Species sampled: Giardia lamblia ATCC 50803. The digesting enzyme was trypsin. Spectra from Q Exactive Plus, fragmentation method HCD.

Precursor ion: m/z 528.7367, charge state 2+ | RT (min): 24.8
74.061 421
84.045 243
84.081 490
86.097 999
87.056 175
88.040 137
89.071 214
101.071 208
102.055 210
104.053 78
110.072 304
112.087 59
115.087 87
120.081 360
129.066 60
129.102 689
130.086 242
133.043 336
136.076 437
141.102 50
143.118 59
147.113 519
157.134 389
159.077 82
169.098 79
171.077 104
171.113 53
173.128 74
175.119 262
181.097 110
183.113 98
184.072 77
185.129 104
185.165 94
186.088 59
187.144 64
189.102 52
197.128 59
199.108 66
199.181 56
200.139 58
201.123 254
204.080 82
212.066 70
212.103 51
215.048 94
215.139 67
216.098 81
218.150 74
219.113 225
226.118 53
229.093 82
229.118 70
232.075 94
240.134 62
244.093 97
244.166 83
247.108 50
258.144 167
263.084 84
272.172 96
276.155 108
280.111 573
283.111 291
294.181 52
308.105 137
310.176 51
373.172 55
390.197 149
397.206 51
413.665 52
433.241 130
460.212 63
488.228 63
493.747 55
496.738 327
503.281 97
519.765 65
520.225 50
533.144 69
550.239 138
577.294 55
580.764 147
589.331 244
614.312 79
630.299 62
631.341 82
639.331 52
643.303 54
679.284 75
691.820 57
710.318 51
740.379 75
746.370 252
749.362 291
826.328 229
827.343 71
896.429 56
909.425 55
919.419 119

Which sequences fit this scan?
M[Oxidation]YDQLNEK [secure]

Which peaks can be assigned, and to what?
86.097  immonium L/I
129.102  y(1)-H2O
147.113  y(1)
84.081  immonium K-NH3
136.076  immonium Y
496.738  p-CH4SO²⁺
283.111  a(2)
746.370  y(6)
84.045  immonium E-H2O
130.086  y(1)-NH3
102.055  immonium E
101.071  immonium Q
87.056  immonium N
258.144  y(2)-H2O
390.197  y(3)
88.040  immonium D
276.155  y(2)
503.281  y(4)
631.341  y(5)
614.312  y(5)-NH3
104.053  immonium M
909.425  y(7)
373.172  y(3)-NH3
247.108  b(2)-CH4SO
520.225  p-NH3²⁺

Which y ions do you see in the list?
y1, y2, y3, y4, y5, y6 and y7.